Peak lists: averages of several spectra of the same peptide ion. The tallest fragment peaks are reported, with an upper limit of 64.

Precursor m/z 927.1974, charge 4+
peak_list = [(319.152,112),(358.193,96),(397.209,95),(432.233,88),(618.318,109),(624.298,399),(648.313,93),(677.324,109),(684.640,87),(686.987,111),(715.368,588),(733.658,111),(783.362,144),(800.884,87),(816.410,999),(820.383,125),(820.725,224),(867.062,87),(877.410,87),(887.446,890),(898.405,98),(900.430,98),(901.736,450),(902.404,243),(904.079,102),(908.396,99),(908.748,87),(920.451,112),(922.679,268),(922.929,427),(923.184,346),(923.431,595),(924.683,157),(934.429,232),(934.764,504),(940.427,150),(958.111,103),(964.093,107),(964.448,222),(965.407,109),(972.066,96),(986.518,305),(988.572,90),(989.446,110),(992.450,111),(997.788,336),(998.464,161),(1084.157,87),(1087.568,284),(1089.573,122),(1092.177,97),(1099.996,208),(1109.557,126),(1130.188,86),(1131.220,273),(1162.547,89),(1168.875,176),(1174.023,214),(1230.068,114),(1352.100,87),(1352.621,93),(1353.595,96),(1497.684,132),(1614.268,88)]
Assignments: 319.152: y3+, 432.233: y4+, 618.318: y5+, 715.368: y6+, 358.193: y6++, 816.410: y7+, 887.446: y8+, 986.518: y9+, 1087.568: y10+, 624.298: y11++, 1109.557: b11+, 648.313: b13++, 1352.621: b14+, 684.640: b21+++, 1099.996: b22++, 733.658: b22+++, 1230.068: b24++, 820.383: b24+++, 940.427: b27+++, 964.093: b28+++, 997.788: b29+++, 1092.177: b31+++, 1352.100: b26-NH3++, 922.679: precursor-H2O++++, 922.929: precursor-NH3++++, 820.725: b24+++ isotope, 923.184: precursor-NH3++++ isotope, 923.431: precursor-NH3++++ 2nd isotope
Hits:
1) KHTAPGVLSM[Oxidation]AN[Deamidated]AGPNTN[Deamidated]GSQFFIC[Carbamidomethyl]TVATPWLDGK | 50%
2) KHTAPGVLSM[Oxidation]AN[Deamidated]AGPNTNGSQ[Deamidated]FFIC[Carbamidomethyl]TVATPWLDGK | 20%
3) KHTAPGVLSM[Oxidation]AN[Deamidated]AGPN[Deamidated]TNGSQFFIC[Carbamidomethyl]TVATPWLDGK | 10%
These differ only in where the modification sits.

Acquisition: The sample was taken from Zea mays. Which fragmentation method? CID.